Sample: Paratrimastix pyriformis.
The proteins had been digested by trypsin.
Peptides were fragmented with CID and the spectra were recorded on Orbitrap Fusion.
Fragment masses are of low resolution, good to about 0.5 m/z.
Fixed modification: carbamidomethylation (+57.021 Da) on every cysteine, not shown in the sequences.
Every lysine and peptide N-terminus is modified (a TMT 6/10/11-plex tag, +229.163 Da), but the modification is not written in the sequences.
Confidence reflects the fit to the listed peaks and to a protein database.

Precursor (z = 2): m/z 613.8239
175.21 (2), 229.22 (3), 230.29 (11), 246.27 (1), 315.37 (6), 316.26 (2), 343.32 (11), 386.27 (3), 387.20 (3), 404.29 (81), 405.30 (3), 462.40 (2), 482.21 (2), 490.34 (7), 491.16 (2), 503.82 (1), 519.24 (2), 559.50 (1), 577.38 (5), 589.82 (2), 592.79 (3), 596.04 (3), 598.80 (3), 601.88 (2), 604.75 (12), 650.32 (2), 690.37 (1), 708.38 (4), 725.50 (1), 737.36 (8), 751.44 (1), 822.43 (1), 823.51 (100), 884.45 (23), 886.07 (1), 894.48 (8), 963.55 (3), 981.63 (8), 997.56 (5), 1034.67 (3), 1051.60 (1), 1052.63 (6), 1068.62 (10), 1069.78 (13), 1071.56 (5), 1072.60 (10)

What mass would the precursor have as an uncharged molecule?
Neutral mass: 1225.633 Da; formula: (m/z − 1.00728) × 2.

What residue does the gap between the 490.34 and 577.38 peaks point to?
The step is 87.04; serine (S) has residue mass 87.03 and matches it.

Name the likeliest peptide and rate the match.
LFSMDASAR
P(correct): 0.99
Also possible: none in contention

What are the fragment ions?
{"823.51": "b5", "404.29": "y4", "884.45": "y8", "604.75": "p-H2O²⁺", "343.32": "b1", "981.63": "b7", "737.36": "y7", "894.48": "b6", "490.34": "b2", "1052.63": "b8", "577.38": "b3", "708.38": "b4", "386.27": "y4-H2O", "1034.67": "b8-H2O", "405.30": "y4 isotope", "963.55": "b7-H2O", "229.22": "y2-NH3", "650.32": "y6", "519.24": "y5", "462.40": "a2", "175.21": "y1", "491.16": "b2 isotope"}

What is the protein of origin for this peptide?
V-type proton ATPase subunit a (PAPYR_10425, A0ABQ8U8U1), residues 325 to 333.